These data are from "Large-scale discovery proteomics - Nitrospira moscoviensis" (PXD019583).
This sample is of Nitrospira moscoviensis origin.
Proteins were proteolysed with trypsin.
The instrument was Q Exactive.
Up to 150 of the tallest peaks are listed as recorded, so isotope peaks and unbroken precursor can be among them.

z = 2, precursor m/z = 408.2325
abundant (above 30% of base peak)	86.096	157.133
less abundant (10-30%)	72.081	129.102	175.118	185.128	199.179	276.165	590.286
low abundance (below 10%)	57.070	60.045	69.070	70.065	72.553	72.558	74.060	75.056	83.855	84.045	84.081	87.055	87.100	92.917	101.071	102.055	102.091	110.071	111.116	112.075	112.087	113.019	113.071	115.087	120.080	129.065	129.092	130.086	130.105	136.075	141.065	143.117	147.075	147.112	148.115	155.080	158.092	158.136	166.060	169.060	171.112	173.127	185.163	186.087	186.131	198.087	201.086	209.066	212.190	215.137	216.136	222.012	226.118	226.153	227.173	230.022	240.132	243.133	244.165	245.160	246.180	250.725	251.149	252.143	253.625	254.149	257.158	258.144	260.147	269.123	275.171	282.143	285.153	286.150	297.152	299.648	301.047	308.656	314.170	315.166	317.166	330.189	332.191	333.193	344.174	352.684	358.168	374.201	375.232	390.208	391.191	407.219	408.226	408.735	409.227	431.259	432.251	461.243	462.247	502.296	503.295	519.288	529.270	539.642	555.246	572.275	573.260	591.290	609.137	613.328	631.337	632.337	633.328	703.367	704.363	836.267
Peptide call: ALEAVGQK
Estimated probability: 99%
Could also be: none found
Modified residues: none
Chemical formula: C35H62N10O12
Calculated monoisotopic mass: 814.4549 Da
Share of listed intensity explained: 59%
Protein: Putative Tol-Pal system protein YbgF (Modular protein) (NITMOv2_3694, A0A0K2GGL8)
Position in protein: 267-274
Taxon: Nitrospira moscoviensis
Residues the ladder does not order: A1-L2
Annotated peaks:
| m/z | ion |
|---|---|
| 72.081 | V immonium |
| 84.045 | E-H2O immonium |
| 84.081 | K-NH3 immonium |
| 86.096 | L/I immonium |
| 87.100 | L/I immonium iso1 |
| 101.071 | Q immonium |
| 102.055 | E immonium |
| 129.102 | y1-H2O |
| 130.086 | y1-NH3 |
| 130.105 | y1-H2O iso1 |
| 143.117 | int. AV-CO |
| 147.112 | y1 |
| 148.115 | y1 iso1 |
| 157.133 | a2 |
| 158.092 | int. GQ-CO |
| 158.136 | a2 iso1 |
| 171.112 | int. AV |
| 185.128 | b2 |
| 186.087 | int. GQ |
| 186.131 | b2 iso1 |
| 201.086 | int. EA |
| 215.137 | int. LE-CO |
| 216.136 | y4²⁺ |
| 243.133 | int. LE |
| 257.158 | y2-H2O |
| 258.144 | y2-NH3 |
| 275.171 | y2 |
| 285.153 | int. VGQ |
| 314.170 | b3 |
| 315.166 | y3-NH3 |
| 332.191 | y3 |
| 333.193 | y3 iso1 |
| 431.259 | y4 |
| 502.296 | y5 |
| 503.295 | y5 iso1 |
| 613.328 | y6-H2O |
| 631.337 | y6 |
| 632.337 | y6 iso1 |
Probable co-eluting peptide: LIEASQR, charge 2, m/z 408.73; its peaks: y1 175.118, b2 227.173, y3 390.208, y4 461.243, y5 590.286, y6 703.367